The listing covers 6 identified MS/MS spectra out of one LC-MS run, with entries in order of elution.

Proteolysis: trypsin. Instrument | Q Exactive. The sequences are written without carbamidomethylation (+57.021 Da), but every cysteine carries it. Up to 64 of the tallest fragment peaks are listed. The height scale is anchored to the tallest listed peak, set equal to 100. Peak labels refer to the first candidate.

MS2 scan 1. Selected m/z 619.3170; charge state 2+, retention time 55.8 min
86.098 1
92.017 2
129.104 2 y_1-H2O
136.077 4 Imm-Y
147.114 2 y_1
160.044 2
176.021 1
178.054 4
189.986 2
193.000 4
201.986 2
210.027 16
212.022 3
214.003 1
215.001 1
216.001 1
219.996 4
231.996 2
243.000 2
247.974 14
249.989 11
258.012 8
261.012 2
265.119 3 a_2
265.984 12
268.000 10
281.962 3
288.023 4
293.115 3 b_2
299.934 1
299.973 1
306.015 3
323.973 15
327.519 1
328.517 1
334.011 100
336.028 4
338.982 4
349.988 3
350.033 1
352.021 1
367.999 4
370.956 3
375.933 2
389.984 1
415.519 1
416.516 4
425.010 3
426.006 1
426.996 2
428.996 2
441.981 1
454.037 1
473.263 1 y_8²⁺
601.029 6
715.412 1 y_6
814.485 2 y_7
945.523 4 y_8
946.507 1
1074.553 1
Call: YEMVVRPSEK
Posterior probability: 0.90
Calculated mass: 1236.6173 Da; Share of listed intensity explained: 7%; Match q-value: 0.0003; Measured neutral mass: 1236.619 Da; Order not shown by the fragments: Y1-E2, V5-E9

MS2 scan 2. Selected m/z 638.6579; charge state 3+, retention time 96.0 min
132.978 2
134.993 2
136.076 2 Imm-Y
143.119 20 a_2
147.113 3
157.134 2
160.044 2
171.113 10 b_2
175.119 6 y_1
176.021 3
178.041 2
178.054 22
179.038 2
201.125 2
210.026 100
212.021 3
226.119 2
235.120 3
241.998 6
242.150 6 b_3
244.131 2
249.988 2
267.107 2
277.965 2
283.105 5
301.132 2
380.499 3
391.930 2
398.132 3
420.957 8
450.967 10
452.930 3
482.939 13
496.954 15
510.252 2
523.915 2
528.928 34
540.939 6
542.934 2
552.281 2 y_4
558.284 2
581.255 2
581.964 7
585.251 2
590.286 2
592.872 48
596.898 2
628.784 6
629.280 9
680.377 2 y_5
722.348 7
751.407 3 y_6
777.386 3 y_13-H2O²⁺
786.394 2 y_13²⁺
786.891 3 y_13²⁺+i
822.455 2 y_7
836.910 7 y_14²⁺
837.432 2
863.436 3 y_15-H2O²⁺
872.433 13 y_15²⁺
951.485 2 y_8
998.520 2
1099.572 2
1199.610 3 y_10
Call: GIATEDKTFEAAKDYVR
Posterior probability: 0.99
Calculated mass: 1912.9531 Da; Share of listed intensity explained: 20%; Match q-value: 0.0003; Measured neutral mass: 1912.952 Da; Order not shown by the fragments: G1-I2, E5-K7, T8-F9, D14-V16

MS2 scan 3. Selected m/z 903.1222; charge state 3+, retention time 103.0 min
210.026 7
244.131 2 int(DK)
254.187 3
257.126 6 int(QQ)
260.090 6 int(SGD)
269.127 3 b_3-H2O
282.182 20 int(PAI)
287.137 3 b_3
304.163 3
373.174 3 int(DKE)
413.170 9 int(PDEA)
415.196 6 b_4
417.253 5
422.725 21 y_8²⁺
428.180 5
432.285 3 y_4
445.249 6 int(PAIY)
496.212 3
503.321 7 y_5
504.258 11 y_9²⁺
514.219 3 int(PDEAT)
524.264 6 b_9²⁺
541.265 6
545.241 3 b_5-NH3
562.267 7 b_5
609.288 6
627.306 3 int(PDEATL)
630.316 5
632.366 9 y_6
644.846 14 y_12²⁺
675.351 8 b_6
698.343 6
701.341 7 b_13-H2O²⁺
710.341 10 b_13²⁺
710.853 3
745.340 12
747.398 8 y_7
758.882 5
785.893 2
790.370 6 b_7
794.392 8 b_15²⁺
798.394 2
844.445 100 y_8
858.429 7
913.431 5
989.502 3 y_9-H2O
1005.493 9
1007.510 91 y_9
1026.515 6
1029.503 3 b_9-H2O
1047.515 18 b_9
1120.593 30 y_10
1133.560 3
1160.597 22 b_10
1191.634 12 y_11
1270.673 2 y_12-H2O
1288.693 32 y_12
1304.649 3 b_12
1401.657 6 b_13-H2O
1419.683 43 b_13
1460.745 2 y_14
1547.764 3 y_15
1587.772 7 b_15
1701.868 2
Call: ASQQFIDKEISGDPAIYPDEATLAK
Posterior probability: 0.99
Calculated mass: 2706.3388 Da; Share of listed intensity explained: 84%; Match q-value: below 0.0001; Measured neutral mass: 2706.345 Da; Order not shown by the fragments: A1-Q3, K8-E9, T22-K25

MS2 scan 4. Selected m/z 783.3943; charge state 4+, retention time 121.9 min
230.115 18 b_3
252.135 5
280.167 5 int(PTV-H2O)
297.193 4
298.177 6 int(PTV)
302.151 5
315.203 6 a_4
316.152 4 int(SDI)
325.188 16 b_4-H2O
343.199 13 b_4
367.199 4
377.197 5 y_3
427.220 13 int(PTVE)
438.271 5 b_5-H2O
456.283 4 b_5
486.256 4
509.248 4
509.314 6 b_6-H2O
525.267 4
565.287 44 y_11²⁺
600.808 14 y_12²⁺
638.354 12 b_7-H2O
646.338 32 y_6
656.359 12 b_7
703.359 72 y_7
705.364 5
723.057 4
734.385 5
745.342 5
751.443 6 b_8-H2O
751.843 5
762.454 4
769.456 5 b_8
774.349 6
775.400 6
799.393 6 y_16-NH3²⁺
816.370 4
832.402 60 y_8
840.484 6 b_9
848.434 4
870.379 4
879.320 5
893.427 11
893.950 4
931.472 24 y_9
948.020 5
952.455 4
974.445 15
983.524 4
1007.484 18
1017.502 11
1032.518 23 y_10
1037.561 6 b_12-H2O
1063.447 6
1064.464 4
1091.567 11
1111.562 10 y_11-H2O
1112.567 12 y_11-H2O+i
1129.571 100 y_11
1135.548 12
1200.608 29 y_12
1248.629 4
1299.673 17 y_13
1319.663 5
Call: GATILAELAGTGMSGDASDIVAPTVEGPTAAMR
Posterior probability: 0.90
Calculated mass: 3129.5322 Da; Share of listed intensity explained: 74%; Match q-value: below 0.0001; Measured neutral mass: 3129.548 Da; Order not shown by the fragments: G1-T3, A6-E7, G10-I20, P28-A30, A31-R33

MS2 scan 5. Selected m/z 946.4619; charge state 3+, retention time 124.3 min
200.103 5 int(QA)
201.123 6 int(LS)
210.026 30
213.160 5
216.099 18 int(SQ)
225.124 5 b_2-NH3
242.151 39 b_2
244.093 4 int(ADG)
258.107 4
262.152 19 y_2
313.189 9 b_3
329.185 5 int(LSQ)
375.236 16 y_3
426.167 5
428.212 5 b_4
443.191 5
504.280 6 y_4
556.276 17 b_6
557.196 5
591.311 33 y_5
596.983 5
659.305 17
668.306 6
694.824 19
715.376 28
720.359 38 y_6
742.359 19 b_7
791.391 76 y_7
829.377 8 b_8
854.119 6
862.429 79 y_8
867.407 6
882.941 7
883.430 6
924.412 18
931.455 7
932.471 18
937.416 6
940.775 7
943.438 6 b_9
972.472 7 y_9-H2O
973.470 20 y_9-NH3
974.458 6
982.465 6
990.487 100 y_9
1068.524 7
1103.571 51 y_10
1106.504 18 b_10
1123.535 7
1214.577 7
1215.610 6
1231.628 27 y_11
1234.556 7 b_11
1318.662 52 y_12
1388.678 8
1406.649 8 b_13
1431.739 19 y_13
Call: LQADGAWSNYQTALSQLQAAESELSR
Posterior probability: 0.99
Calculated mass: 2836.3628 Da; Share of listed intensity explained: 74%; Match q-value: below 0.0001; Measured neutral mass: 2836.364 Da; Order not shown by the fragments: L1-Q2, G5-A6, T12-A13, S25-R26

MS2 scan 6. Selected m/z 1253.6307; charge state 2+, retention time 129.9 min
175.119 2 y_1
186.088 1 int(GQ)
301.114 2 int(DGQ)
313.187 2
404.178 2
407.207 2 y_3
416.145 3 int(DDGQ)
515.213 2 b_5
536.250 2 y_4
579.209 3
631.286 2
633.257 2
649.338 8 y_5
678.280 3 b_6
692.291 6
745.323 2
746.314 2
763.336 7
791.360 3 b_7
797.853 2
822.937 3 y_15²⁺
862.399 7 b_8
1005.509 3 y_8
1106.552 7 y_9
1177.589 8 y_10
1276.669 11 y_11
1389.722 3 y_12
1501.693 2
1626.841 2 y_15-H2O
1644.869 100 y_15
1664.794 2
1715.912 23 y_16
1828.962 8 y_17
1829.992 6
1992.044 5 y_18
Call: VDDGQYLAPGTIVATLQDLETMR
Posterior probability: 0.99
Calculated mass: 2505.2421 Da; Share of listed intensity explained: 84%; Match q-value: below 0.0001; Measured neutral mass: 2505.247 Da; Order not shown by the fragments: V1-Q5, P9-T11, L16-D18, T21-M22